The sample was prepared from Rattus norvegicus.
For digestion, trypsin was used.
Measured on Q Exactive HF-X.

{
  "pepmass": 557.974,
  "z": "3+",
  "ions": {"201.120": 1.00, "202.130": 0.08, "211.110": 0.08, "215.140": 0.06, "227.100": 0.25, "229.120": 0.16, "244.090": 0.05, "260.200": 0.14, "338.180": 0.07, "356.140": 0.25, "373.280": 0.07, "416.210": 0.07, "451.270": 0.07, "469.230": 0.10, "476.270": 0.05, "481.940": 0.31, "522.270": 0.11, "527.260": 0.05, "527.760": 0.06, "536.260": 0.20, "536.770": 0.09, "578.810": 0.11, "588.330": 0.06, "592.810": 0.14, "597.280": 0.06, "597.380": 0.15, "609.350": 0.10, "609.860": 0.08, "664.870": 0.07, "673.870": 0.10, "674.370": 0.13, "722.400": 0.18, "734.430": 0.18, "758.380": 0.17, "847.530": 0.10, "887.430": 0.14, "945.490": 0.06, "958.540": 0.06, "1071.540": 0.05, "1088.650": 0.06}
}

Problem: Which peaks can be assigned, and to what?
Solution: 260.200 = y2 +LK, 373.280 = y3 +L, 597.380 = y5 +SH, 734.430 = y6 +H, 847.530 = y7 +L, 1088.650 = y9 +LQ, 609.350 = y10^2 +E, 673.870 = y11^2 +E, 722.400 = y12^2 +P, 229.120 = b2 +EV, 958.540 = y8-NH3, 664.870 = y11-H2O^2, 211.110 = b2-H2O, 201.120 = a2, 227.100 = internal-PE, 338.180 = internal-LHS, 469.230 = internal-PEEL, 674.370 = y11^2 M+1

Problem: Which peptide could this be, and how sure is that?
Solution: EVPEELQLHSHLLK
Confidence: 99%

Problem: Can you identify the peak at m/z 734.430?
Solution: m/z 734.430 is identified as y6, representing the last 6 residues (HSHLLK), charge 1+.

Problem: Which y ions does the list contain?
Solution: y2, y3, y5, y6, y7, y9, y10, y11 and y12.